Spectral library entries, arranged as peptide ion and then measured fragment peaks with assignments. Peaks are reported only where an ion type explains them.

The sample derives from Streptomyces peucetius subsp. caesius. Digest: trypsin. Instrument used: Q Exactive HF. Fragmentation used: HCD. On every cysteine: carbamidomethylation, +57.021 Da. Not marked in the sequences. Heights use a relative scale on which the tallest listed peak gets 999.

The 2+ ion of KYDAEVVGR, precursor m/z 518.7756
(72.0814, 94) imm(V); (84.0814, 999) imm(K-NH3); (101.1077, 90) a1; (136.0755, 103) imm(Y); (158.0935, 27) y1-NH3
(175.1193, 126) y1; (215.1136, 36) y2-NH3; (232.1417, 45) y2; (274.1553, 46) b2-H2O; (275.1380, 24) b2-NH3
(292.1660, 47) b2; (331.2107, 73) y3; (407.1952, 32) b3; (430.2755, 95) y4; (479.1801, 36) internal YDAE
(510.2643, 66) prec-NH3^2+; (559.3240, 105) y5; (607.2675, 19) b5; (630.3576, 322) y6; (745.3840, 453) y7
(908.4473, 377) y8
Confidence in the match: 0.99

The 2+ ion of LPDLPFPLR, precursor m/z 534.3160
(86.0969, 999) imm(L/I); (88.0397, 42) imm(D); (120.0810, 250) imm(F); (158.0926, 32) y1-NH3; (175.1187, 201) y1
(183.1492, 150) a2; (185.0917, 47) internal PD-CO; (211.1436, 78) b2; (213.0869, 635) internal PD; (217.1334, 37) internal PF-CO
(245.1289, 26) internal PF; (298.1758, 31) a3; (308.1606, 30) b3-H2O; (315.1929, 69) y5^2+; (326.1708, 476) b3
(368.2273, 65) y3-NH3; (385.2551, 99) y3; (411.2602, 65) a4; (439.2515, 29) b4; (477.7724, 81) y8^2+
(532.3234, 77) y4; (612.3488, 28) y5-NH3; (629.3766, 916) y5; (742.4597, 235) y6; (857.4872, 193) y7
(954.5394, 45) y8
Confidence in the match: 0.99